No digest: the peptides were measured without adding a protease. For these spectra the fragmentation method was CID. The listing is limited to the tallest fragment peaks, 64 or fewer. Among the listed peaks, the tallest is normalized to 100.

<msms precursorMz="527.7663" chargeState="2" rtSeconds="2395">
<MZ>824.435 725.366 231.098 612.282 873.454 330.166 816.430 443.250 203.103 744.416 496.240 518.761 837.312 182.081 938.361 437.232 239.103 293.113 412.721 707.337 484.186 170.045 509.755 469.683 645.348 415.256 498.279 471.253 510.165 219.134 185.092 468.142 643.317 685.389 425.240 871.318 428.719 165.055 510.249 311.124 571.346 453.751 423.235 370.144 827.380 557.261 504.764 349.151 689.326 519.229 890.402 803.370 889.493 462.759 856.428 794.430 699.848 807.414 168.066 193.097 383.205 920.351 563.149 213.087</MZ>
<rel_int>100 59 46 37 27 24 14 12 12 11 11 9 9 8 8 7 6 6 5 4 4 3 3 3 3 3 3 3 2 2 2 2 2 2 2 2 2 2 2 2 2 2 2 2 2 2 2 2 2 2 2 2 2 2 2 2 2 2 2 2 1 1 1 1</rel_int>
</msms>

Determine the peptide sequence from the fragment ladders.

Precursor m/z 527.7663 at 2+ works out to 1053.518 Da neutral mass.

y ions read from the C-terminal end; the starting point is water plus a proton (19.018):
y1 182.081: +163.063 = Y
y2 239.103: +57.022 = G
y3 370.144: +131.041 = M
y4 484.186: +114.042 = N
y5 612.282: +128.096 = K
y6 725.366: +113.084 = L/I
y7 824.435: +99.069 = V
From: last y ion; to: whole peptide (MH+); difference: 230.09 = a gap (could be E + T, or M + V, in either order)

b ions: N-terminus first, starting mass one proton (1.007):
b2 231.098: +230.091 = a gap (could be E + T, or M + V, in either order)
b3 330.166: +99.068 = V
b4 443.250: +113.084 = L/I
b5 571.346: +128.096 = K
b6 685.389: +114.043 = N
b7 816.430: +131.041 = M
b8 873.454: +57.024 = G
Difference between MH+ less water and the last b ion: 163.06 = Y

That gives <230.091>VLKNMGY; these steps do not settle the rest. Any L could be I.

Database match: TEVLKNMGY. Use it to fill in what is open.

The gap of 230.091 is TE, calculated 230.090.
Its calculated mass is 1053.516 Da, and the precursor gives 1053.518.

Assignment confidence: secure, 99%
Interpreted peaks: y_1+ at 182.081 | a_2+ at 203.103 | b_2-H2O+ at 213.087 | b_2+ at 231.098 | y_2+ at 239.103 | b_3+ at 330.166 | y_3+ at 370.144 | y_7++ at 412.721 | a_4+ at 415.256 | b_4-H2O+ at 425.240 | b_8-NH3++ at 428.719 | b_8++ at 437.232 | b_4+ at 443.250 | y_4+ at 484.186 | parent-H2O++ at 518.761 | b_5+ at 571.346 | y_5+ at 612.282 | b_6+ at 685.389 | y_6+ at 725.366 | y_7-NH3+ at 807.414 | b_7+ at 816.430 | y_7+ at 824.435 | b_8-NH3+ at 856.428 | b_8+ at 873.454